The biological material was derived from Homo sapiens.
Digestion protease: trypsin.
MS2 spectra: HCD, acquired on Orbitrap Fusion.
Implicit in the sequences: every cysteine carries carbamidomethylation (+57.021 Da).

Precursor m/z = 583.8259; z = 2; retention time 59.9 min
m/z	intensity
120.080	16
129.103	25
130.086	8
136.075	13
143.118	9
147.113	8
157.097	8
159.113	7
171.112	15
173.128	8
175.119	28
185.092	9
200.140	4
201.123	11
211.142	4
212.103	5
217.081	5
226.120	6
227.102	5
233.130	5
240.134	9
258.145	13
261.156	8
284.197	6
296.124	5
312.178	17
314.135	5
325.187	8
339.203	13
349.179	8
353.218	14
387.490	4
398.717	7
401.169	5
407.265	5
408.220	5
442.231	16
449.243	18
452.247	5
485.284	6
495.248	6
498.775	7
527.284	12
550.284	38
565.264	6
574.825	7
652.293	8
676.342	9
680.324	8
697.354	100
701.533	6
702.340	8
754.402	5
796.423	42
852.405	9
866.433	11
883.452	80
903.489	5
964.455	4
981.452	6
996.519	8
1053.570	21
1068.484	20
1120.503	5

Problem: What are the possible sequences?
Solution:
1. LGLSVFTHHR, probability 99%

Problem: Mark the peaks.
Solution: 120.080 = F immonium, 143.118 = a2, 171.112 = b2, 173.128 = int LS-28, 175.119 = y1, 201.123 = int LS, 240.134 = int GLS-18, 258.145 = int GLS, 284.197 = b3, 312.178 = y2, 349.179 = y5^2+, 353.218 = b4-18, 398.717 = y6^2+, 442.231 = y7^2+, 449.243 = y3, 498.775 = y8^2+, 527.284 = y9^2+, 550.284 = y4, 574.825 = p-18^2+, 680.324 = y5-17, 697.354 = y5, 796.423 = y6, 866.433 = y7-17, 883.452 = y7, 1053.570 = y9

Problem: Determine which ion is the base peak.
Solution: m/z: 697.354 | Ion: y5 | Description: the last 5 residues (FTHHR), charge 1+

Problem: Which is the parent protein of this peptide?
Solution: Multiple myeloma tumor-associated protein 2 (MMTAG2, Q9BU76), residues 143 to 152.

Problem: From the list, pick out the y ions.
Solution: y1, y2, y3, y4, y5, y6, y7, y8 and y9.

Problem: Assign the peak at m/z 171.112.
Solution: The peak at m/z 171.112 is b2: the first 2 residues (LG), charge 1+.